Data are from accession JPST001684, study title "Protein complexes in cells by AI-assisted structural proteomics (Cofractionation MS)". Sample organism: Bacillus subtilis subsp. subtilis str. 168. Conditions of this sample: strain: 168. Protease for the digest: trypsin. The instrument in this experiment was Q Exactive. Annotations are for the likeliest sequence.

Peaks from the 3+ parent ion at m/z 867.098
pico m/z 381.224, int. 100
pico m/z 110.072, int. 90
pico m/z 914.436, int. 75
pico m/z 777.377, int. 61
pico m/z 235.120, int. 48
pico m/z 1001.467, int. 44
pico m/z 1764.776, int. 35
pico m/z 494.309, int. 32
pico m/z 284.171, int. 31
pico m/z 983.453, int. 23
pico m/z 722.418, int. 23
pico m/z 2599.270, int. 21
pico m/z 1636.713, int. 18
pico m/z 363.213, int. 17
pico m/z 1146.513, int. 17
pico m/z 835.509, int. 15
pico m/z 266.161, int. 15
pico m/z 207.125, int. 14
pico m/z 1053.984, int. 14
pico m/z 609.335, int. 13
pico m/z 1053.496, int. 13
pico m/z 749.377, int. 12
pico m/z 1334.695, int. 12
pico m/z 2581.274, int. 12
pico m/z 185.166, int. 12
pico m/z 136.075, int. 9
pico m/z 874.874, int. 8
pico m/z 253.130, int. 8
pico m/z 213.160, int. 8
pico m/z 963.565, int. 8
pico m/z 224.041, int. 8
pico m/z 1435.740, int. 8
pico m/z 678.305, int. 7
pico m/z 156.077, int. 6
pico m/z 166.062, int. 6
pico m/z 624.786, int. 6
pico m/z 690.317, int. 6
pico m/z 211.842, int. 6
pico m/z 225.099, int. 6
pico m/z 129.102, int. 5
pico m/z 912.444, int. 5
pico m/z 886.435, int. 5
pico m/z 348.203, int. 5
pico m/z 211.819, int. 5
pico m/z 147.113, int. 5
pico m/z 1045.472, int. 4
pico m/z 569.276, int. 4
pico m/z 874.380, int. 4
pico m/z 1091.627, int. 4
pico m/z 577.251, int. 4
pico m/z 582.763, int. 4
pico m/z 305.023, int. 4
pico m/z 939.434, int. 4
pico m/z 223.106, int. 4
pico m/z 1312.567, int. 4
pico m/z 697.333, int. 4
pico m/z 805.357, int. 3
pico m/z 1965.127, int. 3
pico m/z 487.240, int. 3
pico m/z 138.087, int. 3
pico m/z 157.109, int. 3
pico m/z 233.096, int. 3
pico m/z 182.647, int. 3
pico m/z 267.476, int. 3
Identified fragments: -
Peptide call: unidentified
Measured neutral mass: 2598.272 Da